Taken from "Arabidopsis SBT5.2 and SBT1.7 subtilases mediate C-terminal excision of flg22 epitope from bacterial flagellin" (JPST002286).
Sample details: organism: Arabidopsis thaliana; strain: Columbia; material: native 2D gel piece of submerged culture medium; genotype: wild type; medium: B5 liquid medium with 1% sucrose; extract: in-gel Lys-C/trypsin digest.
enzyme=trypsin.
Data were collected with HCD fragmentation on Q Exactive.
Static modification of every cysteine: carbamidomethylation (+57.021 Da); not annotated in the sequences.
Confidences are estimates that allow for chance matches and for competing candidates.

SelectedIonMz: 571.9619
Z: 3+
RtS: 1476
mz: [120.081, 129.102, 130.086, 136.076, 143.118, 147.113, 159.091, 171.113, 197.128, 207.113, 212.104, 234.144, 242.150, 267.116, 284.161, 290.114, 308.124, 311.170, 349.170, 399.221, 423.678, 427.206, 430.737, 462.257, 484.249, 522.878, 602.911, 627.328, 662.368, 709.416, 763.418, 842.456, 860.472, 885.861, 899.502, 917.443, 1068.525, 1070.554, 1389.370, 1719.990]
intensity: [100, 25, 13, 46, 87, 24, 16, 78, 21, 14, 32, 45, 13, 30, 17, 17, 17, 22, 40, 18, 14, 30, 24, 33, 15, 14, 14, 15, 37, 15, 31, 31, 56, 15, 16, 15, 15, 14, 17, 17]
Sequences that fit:
1) AVASAYGSFPTTVIDSK [99%]
Mass error: +1.0 ppm; Bond coverage: 9 of 16; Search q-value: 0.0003; Precursor neutral mass: 1712.864 Da; Stretches of unproven order: A1-V2, S4-F9, T12-V13
Explained peaks: 120.081 imm F | 129.102 y1-H2O | 130.086 y1-NH3 | 136.076 imm Y | 143.118 a2 | 147.113 y1 | 171.113 b2 | 234.144 y2 | 242.150 b3 | 290.114 internal YGS-H2O | 308.124 internal YGS | 311.170 b4-H2O | 349.170 y3 | 399.221 internal PTTV | 430.737 y8^2 | 462.257 y4 | 662.368 y6 | 763.418 y7 | 842.456 y8-H2O | 860.472 y8